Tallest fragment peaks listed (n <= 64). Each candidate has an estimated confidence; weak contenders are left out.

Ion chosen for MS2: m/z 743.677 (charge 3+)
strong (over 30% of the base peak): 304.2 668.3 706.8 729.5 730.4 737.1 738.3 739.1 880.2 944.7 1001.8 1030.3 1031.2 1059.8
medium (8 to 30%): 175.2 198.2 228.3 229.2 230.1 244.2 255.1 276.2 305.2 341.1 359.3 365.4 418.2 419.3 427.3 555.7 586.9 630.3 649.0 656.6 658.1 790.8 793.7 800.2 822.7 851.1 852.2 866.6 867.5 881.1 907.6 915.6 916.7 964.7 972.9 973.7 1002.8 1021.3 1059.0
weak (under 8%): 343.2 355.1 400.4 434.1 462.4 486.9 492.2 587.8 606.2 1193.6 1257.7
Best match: INNEDNSQFK[Carboxymethyl]DHPTLNER
Estimated probability: 65%
Next best: something else 35%
Fragment matches: 175.2 y1, 228.3 b2, 304.2 y2, 365.4 y6^2, 400.4 y3-H2O, 418.2 y3, 434.1 y7^2, 630.3 y15^3, 649.0 y10-H2O^2, 658.1 y10^2, 668.3 y16^3, 729.5 y6, 822.7 y13^2, 866.6 y7, 880.2 y14^2, 915.6 b8, 916.7 b8+i, 944.7 y15^2, 1001.8 y16^2, 1059.0 y17^2

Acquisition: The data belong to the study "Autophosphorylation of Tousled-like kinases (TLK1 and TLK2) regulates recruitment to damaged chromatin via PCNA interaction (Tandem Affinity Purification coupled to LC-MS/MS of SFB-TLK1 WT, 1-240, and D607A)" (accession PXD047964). Sample organism: Homo sapiens. Digestion: trypsin. Spectra were acquired on Orbitrap Fusion Lumos. Fragments were measured at unit resolution, so match them within 0.5 m/z.